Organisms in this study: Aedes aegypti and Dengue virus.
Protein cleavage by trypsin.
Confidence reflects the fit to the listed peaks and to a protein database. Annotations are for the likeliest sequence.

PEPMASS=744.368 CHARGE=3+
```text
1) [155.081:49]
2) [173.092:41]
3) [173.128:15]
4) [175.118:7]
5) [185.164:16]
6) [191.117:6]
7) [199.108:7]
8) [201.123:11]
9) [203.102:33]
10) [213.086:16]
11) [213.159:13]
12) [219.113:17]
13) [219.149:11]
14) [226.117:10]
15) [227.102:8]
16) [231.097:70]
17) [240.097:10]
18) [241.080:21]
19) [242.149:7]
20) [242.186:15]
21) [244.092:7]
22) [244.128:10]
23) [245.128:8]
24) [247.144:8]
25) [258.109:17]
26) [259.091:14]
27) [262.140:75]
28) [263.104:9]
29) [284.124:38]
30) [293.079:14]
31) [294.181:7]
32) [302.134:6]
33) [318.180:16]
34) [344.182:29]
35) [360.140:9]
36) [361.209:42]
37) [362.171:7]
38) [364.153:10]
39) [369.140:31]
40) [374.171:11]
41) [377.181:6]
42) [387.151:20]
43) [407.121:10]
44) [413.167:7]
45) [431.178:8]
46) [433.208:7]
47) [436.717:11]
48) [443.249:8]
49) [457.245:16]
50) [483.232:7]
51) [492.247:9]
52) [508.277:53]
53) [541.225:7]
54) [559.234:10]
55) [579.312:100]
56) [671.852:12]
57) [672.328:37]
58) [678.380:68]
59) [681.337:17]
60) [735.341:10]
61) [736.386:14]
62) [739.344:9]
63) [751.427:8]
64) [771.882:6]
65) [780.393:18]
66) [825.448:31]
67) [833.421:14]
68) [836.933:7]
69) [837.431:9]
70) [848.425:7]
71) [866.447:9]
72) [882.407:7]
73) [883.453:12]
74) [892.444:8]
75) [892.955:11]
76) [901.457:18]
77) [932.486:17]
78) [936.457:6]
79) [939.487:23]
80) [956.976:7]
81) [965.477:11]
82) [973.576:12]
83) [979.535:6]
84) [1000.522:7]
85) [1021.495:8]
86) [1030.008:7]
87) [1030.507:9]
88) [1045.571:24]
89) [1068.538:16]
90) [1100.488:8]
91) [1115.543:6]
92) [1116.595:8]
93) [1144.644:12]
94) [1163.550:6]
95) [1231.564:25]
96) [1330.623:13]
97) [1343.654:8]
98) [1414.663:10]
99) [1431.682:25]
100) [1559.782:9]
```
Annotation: y2 +DK = 262.140; y3 +V = 361.209; y4 +F = 508.277; y5 +A = 579.312; y6 +V = 678.380; y7 +F = 825.448; y8 +N = 939.487; y9 +E = 1068.538; y10 +M[+31.9898] = 1231.564; y11 +V = 1330.623; y12 +T = 1431.682; y13 +K = 1559.782; y13(2+) = 780.393; y14(2+) +L = 836.933; y16(2+) +EQ = 965.477; y17(2+) +E = 1030.008; b2 +AT = 173.092; b3 +E = 302.134; b4 +E = 431.178; b5 +Q = 559.234; b6 +L = 672.328; b8 +KT = 901.457; b9 +V = 1000.522; b10 +M[+31.9898] = 1163.550; y2-H2O = 244.128; y3-NH3 = 344.182; y12-NH3 = 1414.663; y13-NH3(2+) = 771.882; y15-NH3(2+) = 892.444; y16-NH3(2+) = 956.976; y17-NH3(2+) = 1021.495; b2-H2O = 155.081; b3-H2O = 284.124; b4-H2O = 413.167; b5-H2O = 541.225; b8-H2O = 883.453; b9-NH3(2+) = 492.247; TV-CO internal = 173.128; AF-CO internal = 191.117; TV internal = 201.123; TE-CO internal = 203.102; TE-H2O internal = 213.086; AF internal = 219.113; FV-CO internal = 219.149; TE internal = 231.097; EQ-H2O internal = 240.097; EE-H2O internal = 241.080; QL internal = 242.149; LK internal = 242.186; EN internal = 244.092; FV internal = 247.144; EQ internal = 258.109; EE internal = 259.091; VM[+31.9898] internal = 263.104; M[+31.9898]E internal = 293.079; FVA internal = 318.180; TEE internal = 360.140; FVD internal = 362.171; TVM[+31.9898] internal = 364.153; EEQ-H2O internal = 369.140; EEQ internal = 387.151; M[+31.9898]EN internal = 407.121; AFVD internal = 433.208; y14(2+)+i = 837.431; y17(2+)+i = 1030.507
Candidate sequences:
  ATEEQLKTVM[+31.9898]ENFVAFVDK (0.90)
Modifications: dioxidation on M10
Formula: C98H155N23O34S
Matched intensity: 78%
Bond coverage: 16 of 18
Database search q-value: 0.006
Precursor neutral mass: 2230.082 Da